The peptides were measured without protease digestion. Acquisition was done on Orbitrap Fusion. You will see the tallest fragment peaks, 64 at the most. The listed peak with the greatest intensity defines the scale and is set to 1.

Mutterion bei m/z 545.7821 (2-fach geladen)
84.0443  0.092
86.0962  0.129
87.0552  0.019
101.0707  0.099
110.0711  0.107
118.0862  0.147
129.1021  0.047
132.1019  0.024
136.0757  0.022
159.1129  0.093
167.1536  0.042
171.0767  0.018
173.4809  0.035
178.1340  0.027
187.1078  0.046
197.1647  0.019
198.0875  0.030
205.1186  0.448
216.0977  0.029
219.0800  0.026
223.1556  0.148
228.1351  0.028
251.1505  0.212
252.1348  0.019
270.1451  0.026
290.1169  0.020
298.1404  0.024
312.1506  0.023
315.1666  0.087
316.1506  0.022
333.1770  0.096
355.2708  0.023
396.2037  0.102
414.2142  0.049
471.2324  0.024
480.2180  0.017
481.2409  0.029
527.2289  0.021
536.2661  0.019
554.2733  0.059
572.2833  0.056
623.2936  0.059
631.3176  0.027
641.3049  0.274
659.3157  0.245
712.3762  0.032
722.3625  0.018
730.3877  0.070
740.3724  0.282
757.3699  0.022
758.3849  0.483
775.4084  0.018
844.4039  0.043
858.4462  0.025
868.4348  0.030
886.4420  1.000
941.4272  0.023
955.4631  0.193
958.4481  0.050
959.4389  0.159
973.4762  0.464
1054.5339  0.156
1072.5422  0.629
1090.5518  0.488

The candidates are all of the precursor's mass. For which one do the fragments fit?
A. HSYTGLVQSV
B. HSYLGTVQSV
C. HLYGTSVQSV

C = HLYGTSVQSV. Counting the matched b and y ions gives 7 for A, 7 for B and 11 for C.

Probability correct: 99%
Annotated peaks: imm Q-NH3 84.0443, imm L/I 86.0962, imm Q 101.0707, imm H 110.0711, y1 118.0862, imm Y 136.0757, y2-H2O 187.1078, int QS-H2O 198.0875, y2 205.1186, int QS 216.0977, a2 223.1556, int VQ 228.1351, b2 251.1505, y3-H2O 315.1666, y3-NH3 316.1506, y3 333.1770, b3-H2O 396.2037, b3 414.2142, b4 471.2324, b5-H2O 554.2733, b5 572.2833, a6 631.3176, b6-H2O 641.3049, b6 659.3157, a7 730.3877, b7-H2O 740.3724, b7 758.3849, a8 858.4462, b8-H2O 868.4348, b8 886.4420, b9-H2O 955.4631, b9 973.4762, p 1090.5518